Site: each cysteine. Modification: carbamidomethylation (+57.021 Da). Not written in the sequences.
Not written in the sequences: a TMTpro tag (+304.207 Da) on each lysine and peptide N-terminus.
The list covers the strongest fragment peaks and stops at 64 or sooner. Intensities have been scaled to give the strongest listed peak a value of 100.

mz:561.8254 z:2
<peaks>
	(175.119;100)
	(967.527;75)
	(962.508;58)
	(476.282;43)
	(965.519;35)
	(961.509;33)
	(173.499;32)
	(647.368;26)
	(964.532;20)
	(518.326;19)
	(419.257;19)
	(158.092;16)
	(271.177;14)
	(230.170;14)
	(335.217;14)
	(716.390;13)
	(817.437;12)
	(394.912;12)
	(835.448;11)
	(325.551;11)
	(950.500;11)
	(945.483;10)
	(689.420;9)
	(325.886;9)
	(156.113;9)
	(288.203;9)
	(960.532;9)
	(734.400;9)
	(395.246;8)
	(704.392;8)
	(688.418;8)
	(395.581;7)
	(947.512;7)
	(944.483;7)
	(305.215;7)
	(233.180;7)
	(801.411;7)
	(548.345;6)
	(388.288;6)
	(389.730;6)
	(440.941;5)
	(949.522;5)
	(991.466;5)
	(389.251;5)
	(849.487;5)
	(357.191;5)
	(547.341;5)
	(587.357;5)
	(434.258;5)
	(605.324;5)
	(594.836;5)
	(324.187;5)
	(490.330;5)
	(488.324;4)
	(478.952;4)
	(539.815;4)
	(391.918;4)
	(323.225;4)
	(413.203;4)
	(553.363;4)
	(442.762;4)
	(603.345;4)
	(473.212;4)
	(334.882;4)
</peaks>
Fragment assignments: y1 +R (175.12), y2 +L (288.20), y3 +T (389.25), y4 +S (476.28), y5 +E (605.32), y6 +V (704.39), b1 +N (419.26), b2 +V (518.33), b3 +E (647.37), b4 +S (734.40), b5 +T (835.45), y1-NH3 (158.09), y2-NH3 (271.18), b4-H2O (716.39), b5-H2O (817.44), a2 (490.33), cleaved tag (305.22)
Assignment: NVESTLR (0.99)
Elemental formula: C41[13C]7H84N12[15N]2O16; Precursor error: -0.2 ppm; Bond coverage: 6 of 6; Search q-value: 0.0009; Protein match: Rho-associated protein kinase 2 (Rock2, Q62868); Protein positions: 493-499; Observed mass: 1121.636 Da; Residues whose order the peaks leave open: none

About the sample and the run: In terms of species, the sample is from Rattus norvegicus. Protein cleavage by trypsin. Data were collected with HCD fragmentation on Orbitrap Fusion.